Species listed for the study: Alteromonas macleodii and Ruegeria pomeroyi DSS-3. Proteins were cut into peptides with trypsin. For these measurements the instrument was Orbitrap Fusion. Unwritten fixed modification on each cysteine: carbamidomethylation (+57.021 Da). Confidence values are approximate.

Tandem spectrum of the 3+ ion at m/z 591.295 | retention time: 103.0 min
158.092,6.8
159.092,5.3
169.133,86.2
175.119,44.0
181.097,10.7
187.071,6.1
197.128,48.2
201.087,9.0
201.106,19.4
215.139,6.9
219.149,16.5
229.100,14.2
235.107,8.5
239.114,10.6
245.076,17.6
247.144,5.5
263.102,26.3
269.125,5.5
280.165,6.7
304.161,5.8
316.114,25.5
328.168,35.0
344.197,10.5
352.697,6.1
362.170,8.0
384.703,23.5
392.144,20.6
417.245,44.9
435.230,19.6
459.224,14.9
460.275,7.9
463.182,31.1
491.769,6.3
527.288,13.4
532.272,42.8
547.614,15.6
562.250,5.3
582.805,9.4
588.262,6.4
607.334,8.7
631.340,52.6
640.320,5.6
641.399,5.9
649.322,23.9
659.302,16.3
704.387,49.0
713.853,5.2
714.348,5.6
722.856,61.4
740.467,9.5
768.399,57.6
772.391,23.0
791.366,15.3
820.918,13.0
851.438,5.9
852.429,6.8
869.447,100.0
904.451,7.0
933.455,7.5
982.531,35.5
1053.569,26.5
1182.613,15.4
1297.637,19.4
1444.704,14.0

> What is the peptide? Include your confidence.
MPVFDEAITHVDLER
P(correct): 0.99

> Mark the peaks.
158.092 = y1-NH3, 169.133 = internal PV-CO, 175.119 = y1, 197.128 = internal PV, 201.087 = internal EA, 201.106 = a2, 215.139 = internal IT, 219.149 = internal VF-CO, 229.100 = b2, 235.107 = internal FD-CO, 239.114 = internal TH, 245.076 = internal DE, 247.144 = internal VF, 263.102 = internal FD, 304.161 = y2, 316.114 = internal DEA, 328.168 = b3, 344.197 = internal PVF, 362.170 = internal VFD, 384.703 = y6²⁺, 392.144 = internal FDE, 417.245 = y3, 435.230 = y7²⁺, 459.224 = internal PVFD, 463.182 = internal FDEA, 491.769 = y8²⁺, 527.288 = y9²⁺, 532.272 = y4, 547.614 = y14³⁺, 582.805 = y10-H2O²⁺, 588.262 = internal PVFDE, 631.340 = y5, 640.320 = y11-H2O²⁺, 649.322 = y11²⁺, 659.302 = internal PVFDEA, 713.853 = y12-H2O²⁺, 714.348 = y12-NH3²⁺, 722.856 = y12²⁺, 768.399 = y6, 772.391 = y13²⁺, 820.918 = y14²⁺, 851.438 = y7-H2O, 869.447 = y7, 982.531 = y8, 1053.569 = y9, 1182.613 = y10, 1297.637 = y11, 1444.704 = y12
Likely interfering peptide: LKGQTLVVNDPFWVR, charge 3, m/z 591.33; its peaks: 607.334 = y4, 641.399 = b6, 704.387 = y5, 740.467 = b7, 933.455 = y7